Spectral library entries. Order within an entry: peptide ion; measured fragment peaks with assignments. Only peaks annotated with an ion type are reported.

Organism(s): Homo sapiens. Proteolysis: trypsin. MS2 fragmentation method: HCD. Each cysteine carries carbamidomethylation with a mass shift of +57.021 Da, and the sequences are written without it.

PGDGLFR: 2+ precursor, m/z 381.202
112.088 ... 1.6 immonium R-NH3
120.082 ... 6.7 immonium F
127.088 ... 8.3 a2+
155.082 ... 10.0 b2+
158.093 ... 5.0 y1-NH3+
175.120 ... 18.5 y1+
230.078 ... 1.7 internal GDG
270.110 ... 8.3 b3+
286.141 ... 2.0 internal DGL
305.163 ... 13.6 y2-NH3+
322.189 ... 5.7 y2+
327.132 ... 1.8 b4+
343.163 ... 2.0 internal GDGL
418.247 ... 1.5 y3-NH3+
435.275 ... 2.4 y3+
475.267 ... 4.0 y4-NH3+
492.296 ... 86.1 y4+
590.295 ... 2.8 y5-NH3+
607.324 ... 23.5 y5+
646.336 ... 4.4 y6-H2O+
647.320 ... 6.9 y6-NH3+
664.345 ... 100.0 y6+
Confidence in the match: 0.99

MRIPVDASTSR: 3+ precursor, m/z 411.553
104.053 ... 10.3 immonium M
131.082 ... 2.9 internal AS-CO
158.093 ... 3.6 y1-NH3+
159.077 ... 14.3 internal AS
169.134 ... 7.9 internal PV-CO
175.119 ... 16.2 y1+
187.071 ... 6.0 internal DA
197.129 ... 2.9 internal PV
201.120 ... 4.2 b3++
225.619 ... 2.6 y4++
245.125 ... 4.1 y2-NH3+
249.647 ... 29.9 b4++
262.151 ... 13.6 y2+
271.122 ... 8.6 b2-NH3+
288.149 ... 14.9 b2+
312.155 ... 9.6 internal PVD
356.694 ... 7.6 b6++
363.199 ... 37.6 y3+
373.238 ... 7.0 a3+
392.213 ... 3.3 b7++
401.233 ... 100.0 b3+
432.220 ... 5.0 y4-H2O+
450.231 ... 68.5 y4+
498.286 ... 3.2 b4+
503.257 ... 4.8 y5-H2O+
521.268 ... 44.9 y5+
551.304 ... 3.4 y10++
569.359 ... 12.8 a5+
597.355 ... 24.3 b5+
618.285 ... 15.8 y6-H2O+
636.295 ... 85.2 y6+
712.382 ... 48.3 b6+
735.362 ... 2.4 y7+
783.419 ... 10.4 b7+
Confidence in the match: 0.99

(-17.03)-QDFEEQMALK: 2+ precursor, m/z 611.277
120.081 ... 100.0 immonium F
129.102 ... 8.5 y1-H2O+
130.086 ... 15.1 y1-NH3+
147.113 ... 30.1 y1+
203.085 ... 2.2 internal MA
227.066 ... 4.3 b2+
240.098 ... 4.2 internal EQ-H2O
241.081 ... 6.1 internal EE-H2O
242.186 ... 3.5 y2-H2O+
249.123 ... 7.9 internal FE-CO
258.108 ... 4.2 internal EQ
259.092 ... 11.0 internal EE
260.196 ... 21.3 y2+
277.118 ... 29.6 internal FE
331.145 ... 5.0 internal QMA
331.233 ... 26.8 y3+
346.139 ... 12.3 a3+
356.124 ... 2.1 b3-H2O+
369.140 ... 9.3 internal EEQ-H2O
371.138 ... 5.4 internal EQM-H2O
374.134 ... 19.3 b3+
387.151 ... 3.3 internal EEQ
388.150 ... 5.4 internal FEE-H2O
389.148 ... 3.4 internal EQM
406.160 ... 6.2 internal FEE
460.187 ... 3.5 internal EQMA
462.274 ... 25.4 y4+
475.185 ... 2.6 a4+
485.169 ... 2.2 b4-H2O+
489.243 ... 3.4 y8-H2O++
498.250 ... 2.4 y8++
503.176 ... 10.4 b4+
573.311 ... 13.8 y5-NH3+
590.332 ... 26.5 y5+
614.208 ... 3.5 b5-H2O+
632.220 ... 8.3 b5+
701.363 ... 10.4 y6-H2O+
719.375 ... 53.5 y6+
742.263 ... 3.1 b6-H2O+
760.276 ... 6.0 b6+
830.406 ... 15.6 y7-H2O+
848.417 ... 23.5 y7+
873.315 ... 3.1 b7-H2O+
891.320 ... 8.2 b7+
995.487 ... 2.0 y8+
Confidence in the match: 0.99

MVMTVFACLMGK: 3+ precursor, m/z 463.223
104.053 ... 15.6 immonium M
120.081 ... 100.0 immonium F
129.102 ... 7.2 y1-H2O+
130.086 ... 2.9 y1-NH3+
133.043 ... 9.5 immonium C(cam)
147.112 ... 4.3 y1+
173.128 ... 5.0 internal TV-CO
186.124 ... 3.4 y2-H2O+
191.117 ... 4.9 internal FA-CO
201.123 ... 2.7 internal TV
203.120 ... 26.5 a2+
204.135 ... 16.9 y2+
205.100 ... 3.0 internal MT-CO
215.084 ... 8.6 internal MT-H2O
219.112 ... 3.4 internal FA
231.115 ... 24.6 b2+
232.074 ... 8.7 internal AC
233.094 ... 6.3 internal MT
246.126 ... 8.2 internal CL-CO
274.121 ... 8.9 internal CL
304.647 ... 2.6 y5++
314.152 ... 17.9 internal VMT-H2O
332.162 ... 7.3 internal VMT
335.173 ... 16.6 y3+
345.157 ... 8.7 internal ACL
362.156 ... 6.2 b3+
379.142 ... 3.7 internal FAC
405.158 ... 3.9 internal CLM
431.230 ... 2.8 y4-NH3+
445.192 ... 21.5 b4-H2O+
448.256 ... 9.7 y4+
492.228 ... 2.1 internal FACL
534.277 ... 2.2 a5+
544.260 ... 11.6 b5-H2O+
562.272 ... 3.3 b5+
608.286 ... 19.9 y5+
679.323 ... 21.7 y6+
826.390 ... 7.6 y7+
Confidence in the match: 0.99